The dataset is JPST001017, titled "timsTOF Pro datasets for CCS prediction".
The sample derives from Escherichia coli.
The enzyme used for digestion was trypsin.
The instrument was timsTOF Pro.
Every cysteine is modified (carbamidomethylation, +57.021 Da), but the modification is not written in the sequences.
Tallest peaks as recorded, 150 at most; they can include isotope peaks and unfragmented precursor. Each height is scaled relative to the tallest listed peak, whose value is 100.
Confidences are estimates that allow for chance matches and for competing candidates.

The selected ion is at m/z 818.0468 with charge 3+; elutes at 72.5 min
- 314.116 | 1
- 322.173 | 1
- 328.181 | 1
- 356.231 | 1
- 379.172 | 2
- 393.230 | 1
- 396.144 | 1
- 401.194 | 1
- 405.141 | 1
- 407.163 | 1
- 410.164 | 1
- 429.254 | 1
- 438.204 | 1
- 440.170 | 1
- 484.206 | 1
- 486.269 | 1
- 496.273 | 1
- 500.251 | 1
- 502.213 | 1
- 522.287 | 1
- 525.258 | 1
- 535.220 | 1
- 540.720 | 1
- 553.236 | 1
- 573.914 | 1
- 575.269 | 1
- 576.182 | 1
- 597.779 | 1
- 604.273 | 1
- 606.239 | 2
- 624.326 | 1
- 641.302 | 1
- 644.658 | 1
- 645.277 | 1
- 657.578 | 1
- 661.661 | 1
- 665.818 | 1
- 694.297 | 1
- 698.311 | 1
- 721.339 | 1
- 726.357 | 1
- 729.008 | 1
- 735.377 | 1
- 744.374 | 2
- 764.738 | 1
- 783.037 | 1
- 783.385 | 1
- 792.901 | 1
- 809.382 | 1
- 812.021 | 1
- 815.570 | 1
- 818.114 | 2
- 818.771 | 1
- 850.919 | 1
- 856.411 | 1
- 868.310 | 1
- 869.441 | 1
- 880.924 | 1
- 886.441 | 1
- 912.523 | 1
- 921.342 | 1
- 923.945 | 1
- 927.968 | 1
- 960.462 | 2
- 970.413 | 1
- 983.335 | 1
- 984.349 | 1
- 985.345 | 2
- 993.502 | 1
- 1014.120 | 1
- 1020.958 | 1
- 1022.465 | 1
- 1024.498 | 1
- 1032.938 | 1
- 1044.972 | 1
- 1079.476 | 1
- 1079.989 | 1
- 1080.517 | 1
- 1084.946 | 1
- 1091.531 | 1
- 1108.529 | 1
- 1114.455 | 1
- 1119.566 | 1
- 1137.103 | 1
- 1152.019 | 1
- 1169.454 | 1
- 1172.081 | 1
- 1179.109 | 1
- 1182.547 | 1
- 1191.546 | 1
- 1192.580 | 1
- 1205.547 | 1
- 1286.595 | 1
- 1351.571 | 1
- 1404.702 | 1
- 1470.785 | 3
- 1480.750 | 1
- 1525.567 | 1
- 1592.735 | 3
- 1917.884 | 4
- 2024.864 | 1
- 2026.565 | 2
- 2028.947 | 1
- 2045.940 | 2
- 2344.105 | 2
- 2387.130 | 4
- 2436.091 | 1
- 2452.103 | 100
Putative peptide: (-17.03)-QGTHQAM(+15.99)DDIRESVAELAYYR (tentative, 60%)
Neutral mass: 2451.119 Da
Fragment ions: 407.16 [b4], 535.22 [b5], 735.38 [y12^2], 792.90 [y13^2], 868.31 [b8], 983.34 [b9], 1917.88 [y16], 2045.94 [y17], 2452.10 [p]